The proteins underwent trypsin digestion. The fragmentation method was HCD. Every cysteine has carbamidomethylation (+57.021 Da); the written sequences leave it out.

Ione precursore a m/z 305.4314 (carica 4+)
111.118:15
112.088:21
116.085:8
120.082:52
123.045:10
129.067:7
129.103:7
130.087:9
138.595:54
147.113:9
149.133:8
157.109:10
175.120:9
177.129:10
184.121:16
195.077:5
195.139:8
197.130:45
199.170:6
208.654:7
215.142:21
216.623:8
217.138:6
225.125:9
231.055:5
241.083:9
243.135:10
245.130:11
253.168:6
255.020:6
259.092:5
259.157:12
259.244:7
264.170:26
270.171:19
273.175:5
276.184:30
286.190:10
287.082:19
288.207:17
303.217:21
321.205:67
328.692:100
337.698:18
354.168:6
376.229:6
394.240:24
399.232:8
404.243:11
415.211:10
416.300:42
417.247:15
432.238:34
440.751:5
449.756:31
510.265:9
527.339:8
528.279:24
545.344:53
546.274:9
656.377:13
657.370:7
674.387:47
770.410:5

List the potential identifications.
{"RFQLEELRK": "99%"}

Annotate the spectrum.
112.088  Imm-R-NH3
120.082  Imm-F
129.103  y1-H2O
130.087  y1-NH3
147.113  y1
208.654  y3++
215.142  int LE-CO
216.623  b3++
225.125  int LE-H2O
241.083  int EE-H2O
243.135  int LE
259.092  int EE
264.170  y4-H2O++
273.175  y4++
276.184  a2
286.190  y2-NH3
303.217  y2
328.692  y5-H2O++
337.698  y5++
394.240  y6++
404.243  a3
415.211  b3-NH3
416.300  y3
432.238  b3
449.756  y7-NH3++
527.339  y4-H2O
528.279  int EELR
545.344  y4
656.377  y5-H2O
674.387  y5

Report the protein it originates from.
Ataxin-2-like protein (ATXN2L, Q8WWM7), residues 539 to 547.

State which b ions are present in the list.
b3.